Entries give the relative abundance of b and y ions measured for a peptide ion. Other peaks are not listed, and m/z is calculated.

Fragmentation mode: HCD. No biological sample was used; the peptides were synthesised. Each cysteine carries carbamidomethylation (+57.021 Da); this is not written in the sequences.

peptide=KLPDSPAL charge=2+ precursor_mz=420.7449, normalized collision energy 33
BEGIN PEAKS
132.102 : 951 = y1
203.139 : 131 = y2
242.186 : 167 = b2
271.153 : 24 = b5^2
300.192 : 369 = y3
319.679 : 48 = b6^2
339.239 : 36 = b3
387.224 : 83 = y4
454.266 : 131 = b4
541.298 : 999 = b5
599.304 : 83 = y6
638.351 : 24 = b6
709.388 : 333 = b7
END PEAKS

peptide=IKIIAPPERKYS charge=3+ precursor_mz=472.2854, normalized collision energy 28
BEGIN PEAKS
242.186 : 240 = b2
269.113 : 20 = y2
277.158 : 10 = y4^2
355.270 : 110 = b3
390.206 : 30 = y6^2
438.732 : 999 = y7^2
474.251 : 500 = y8^2
530.793 : 310 = y9^2
539.392 : 30 = b5
553.309 : 20 = y4
587.335 : 859 = y10^2
651.382 : 200 = y11^2
779.405 : 160 = y6
876.457 : 310 = y7
947.495 : 180 = y8
1060.579 : 30 = y9
END PEAKS

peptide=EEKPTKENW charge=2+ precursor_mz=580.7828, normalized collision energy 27
BEGIN PEAKS
205.097 : 113 = y1
259.092 : 64 = b2
319.140 : 81 = y2
387.187 : 32 = b3
387.693 : 16 = y6^2
448.183 : 16 = y3
451.740 : 306 = y7^2
478.738 : 145 = b8^2
516.261 : 113 = y8^2
576.278 : 64 = y4
677.325 : 48 = y5
713.383 : 32 = b6
774.378 : 999 = y6
842.425 : 32 = b7
902.473 : 113 = y7
956.468 : 97 = b8
END PEAKS

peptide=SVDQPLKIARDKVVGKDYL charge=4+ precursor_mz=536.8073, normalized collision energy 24
BEGIN PEAKS
132.102 : 48 = y1
187.108 : 127 = b2
536.314 : 840 = b15^3
572.345 : 95 = y15^3
595.309 : 16 = y5
615.031 : 32 = y16^3
653.374 : 999 = y17^3
671.709 : 32 = b18^3
676.388 : 16 = b12^2
686.397 : 63 = y18^3
858.014 : 48 = y15^2
END PEAKS

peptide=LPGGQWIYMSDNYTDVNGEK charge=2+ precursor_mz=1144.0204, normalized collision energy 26
BEGIN PEAKS
147.113 : 140 = y1
333.177 : 230 = y3
447.220 : 350 = y4
453.246 : 260 = b5
546.288 : 310 = y5
639.325 : 619 = b6
661.315 : 250 = y6
752.409 : 779 = b7
915.472 : 240 = b8
925.426 : 170 = y8
1039.469 : 330 = y9
1046.513 : 380 = b9
1087.478 : 809 = y19^2
1154.496 : 160 = y10
1241.528 : 619 = y11
1248.572 : 210 = b11
1372.568 : 659 = y12
1535.632 : 999 = y13
1648.716 : 509 = y14
1741.753 : 150 = b15
1834.795 : 360 = y15
END PEAKS

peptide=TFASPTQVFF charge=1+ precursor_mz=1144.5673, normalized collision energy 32
BEGIN PEAKS
166.086 : 60 = y1
249.123 : 999 = b2
313.155 : 599 = y2
320.160 : 639 = b3
407.193 : 480 = b4
412.223 : 50 = y3
504.245 : 190 = b5
540.282 : 70 = y4
605.293 : 120 = b6
733.352 : 310 = b7
738.382 : 440 = y6
825.414 : 80 = y7
832.420 : 260 = b8
END PEAKS